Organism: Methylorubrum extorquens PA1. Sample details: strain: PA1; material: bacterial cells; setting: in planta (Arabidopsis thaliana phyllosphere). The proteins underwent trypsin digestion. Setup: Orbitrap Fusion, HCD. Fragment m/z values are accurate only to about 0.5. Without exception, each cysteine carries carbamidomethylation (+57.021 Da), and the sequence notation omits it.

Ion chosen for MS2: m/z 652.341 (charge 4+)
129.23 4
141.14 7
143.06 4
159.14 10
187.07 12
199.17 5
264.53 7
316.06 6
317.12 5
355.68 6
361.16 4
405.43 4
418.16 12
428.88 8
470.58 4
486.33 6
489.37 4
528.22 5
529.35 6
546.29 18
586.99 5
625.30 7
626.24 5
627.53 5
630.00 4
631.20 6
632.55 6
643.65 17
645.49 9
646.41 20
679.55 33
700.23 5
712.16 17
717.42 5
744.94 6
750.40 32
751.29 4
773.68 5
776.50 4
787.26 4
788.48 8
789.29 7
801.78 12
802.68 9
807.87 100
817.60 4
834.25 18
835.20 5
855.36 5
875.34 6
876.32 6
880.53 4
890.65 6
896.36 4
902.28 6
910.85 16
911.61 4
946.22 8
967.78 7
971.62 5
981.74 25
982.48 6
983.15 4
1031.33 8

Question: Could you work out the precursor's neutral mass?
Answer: 2605.335 Da, obtained as 4 × (m/z − 1.00728).

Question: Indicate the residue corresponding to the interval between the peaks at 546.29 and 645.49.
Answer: With a residue mass of 99.07, valine (V) matches the gap of 99.20.

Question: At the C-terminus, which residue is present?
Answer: Arginine (R).

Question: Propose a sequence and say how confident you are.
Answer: GEGDNVVRLPGADRSPAGAAAVQTAAR, probability 99%

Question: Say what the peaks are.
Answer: [(807.87, "y25+++"), (750.40, "y23+++"), (981.74, "b21++"), (646.41, "y20+++"), (546.29, "y5+"), (834.25, "y18++"), (910.85, "b19++"), (418.16, "y4+"), (187.07, "b2+"), (159.14, "a2+ or y3++"), (645.49, "y6+"), (788.48, "y24+++"), (890.65, "y19++")]

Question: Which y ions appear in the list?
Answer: y4, y5, y6, y18, y19, y20, y23, y24 and y25.